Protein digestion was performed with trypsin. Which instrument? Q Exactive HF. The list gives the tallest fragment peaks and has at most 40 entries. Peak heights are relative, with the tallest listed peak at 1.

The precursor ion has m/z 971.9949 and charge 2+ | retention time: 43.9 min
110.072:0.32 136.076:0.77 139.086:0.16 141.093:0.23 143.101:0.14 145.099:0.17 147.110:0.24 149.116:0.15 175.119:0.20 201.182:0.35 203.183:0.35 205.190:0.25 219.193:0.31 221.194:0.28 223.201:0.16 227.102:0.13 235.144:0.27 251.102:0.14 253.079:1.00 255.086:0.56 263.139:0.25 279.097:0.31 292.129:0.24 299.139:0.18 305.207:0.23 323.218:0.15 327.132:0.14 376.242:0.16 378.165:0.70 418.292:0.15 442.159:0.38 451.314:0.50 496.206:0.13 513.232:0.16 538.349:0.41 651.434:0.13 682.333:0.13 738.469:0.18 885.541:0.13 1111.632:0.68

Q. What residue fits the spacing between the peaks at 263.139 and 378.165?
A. That is a gap of 115.026, so it matches aspartate (D) (residue mass 115.027).

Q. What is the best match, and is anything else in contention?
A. VYDYYQPEFSISK(+304.21) - 99%

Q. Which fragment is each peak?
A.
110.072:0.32[?] 136.076:0.77[immonium Y] 139.086:0.16[?] 141.093:0.23[?] 143.101:0.14[?] 145.099:0.17[?] 147.110:0.24[?] 149.116:0.15[?] 175.119:0.20[?] 201.182:0.35[?] 203.183:0.35[?] 205.190:0.25[?] 219.193:0.31[?] 221.194:0.28[?] 223.201:0.16[?] 227.102:0.13[?] 235.144:0.27[a2] 251.102:0.14[?] 253.079:1.00[?] 255.086:0.56[?] 263.139:0.25[b2] 279.097:0.31[?] 292.129:0.24[?] 299.139:0.18[?] 305.207:0.23[?] 323.218:0.15[?] 327.132:0.14[?] 376.242:0.16[?] 378.165:0.70[b3] 418.292:0.15[?] 442.159:0.38[int(YDY)] 451.314:0.50[y1] 496.206:0.13[?] 513.232:0.16[?] 538.349:0.41[y2] 651.434:0.13[y3] 682.333:0.13[?] 738.469:0.18[y4] 885.541:0.13[y5] 1111.632:0.68[y7]